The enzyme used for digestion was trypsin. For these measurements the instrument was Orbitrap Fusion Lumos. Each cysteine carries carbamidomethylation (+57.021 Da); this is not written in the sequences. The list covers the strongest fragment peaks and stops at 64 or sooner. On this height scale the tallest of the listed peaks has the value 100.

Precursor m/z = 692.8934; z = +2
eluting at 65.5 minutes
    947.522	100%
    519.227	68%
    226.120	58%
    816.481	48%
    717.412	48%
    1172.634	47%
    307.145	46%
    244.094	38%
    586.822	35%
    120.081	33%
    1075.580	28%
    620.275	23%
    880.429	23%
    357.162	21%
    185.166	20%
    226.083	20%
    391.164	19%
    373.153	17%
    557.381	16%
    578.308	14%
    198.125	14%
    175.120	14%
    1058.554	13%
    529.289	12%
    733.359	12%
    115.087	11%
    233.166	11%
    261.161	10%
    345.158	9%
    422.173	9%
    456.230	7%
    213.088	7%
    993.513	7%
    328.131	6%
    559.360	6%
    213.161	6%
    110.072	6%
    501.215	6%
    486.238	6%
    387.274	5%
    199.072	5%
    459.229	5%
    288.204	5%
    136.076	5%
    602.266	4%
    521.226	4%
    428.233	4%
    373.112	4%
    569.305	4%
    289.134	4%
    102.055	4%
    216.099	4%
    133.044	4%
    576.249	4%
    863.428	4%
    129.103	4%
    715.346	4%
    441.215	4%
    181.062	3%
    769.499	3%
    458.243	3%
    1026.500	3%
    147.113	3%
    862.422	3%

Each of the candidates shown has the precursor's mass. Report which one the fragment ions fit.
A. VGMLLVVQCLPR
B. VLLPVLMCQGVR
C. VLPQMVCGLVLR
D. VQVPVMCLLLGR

C - VLPQMVCGLVLR. b and y ions matched: 1 for A, 5 for B, 11 for C and 1 for D.

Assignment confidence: 99%
Explained peaks: 175.120 y1; 288.204 y2; 387.274 y3; 557.381 y5; 717.412 y6; 816.481 y7; 947.522 y8; 1075.580 y9; 1172.634 y10; 586.822 y10++; 213.161 b2; 1058.554 y9-NH3; 578.308 y10-NH3++; 185.166 a2; 198.125 PQ-CO internal; 226.120 PQ internal; 357.162 PQM internal; 456.230 PQMV internal; 133.044 immonium C(cam)
Probable second peptide in the scan: ENFLFLTPDCK, charge 2, m/z 692.34; its peaks: 147.113 y1; 244.094 b2; 307.145 y2; 391.164 b3; 422.173 y3; 519.227 y4; 620.275 y5; 733.359 y6; 880.429 y7; 993.513 y8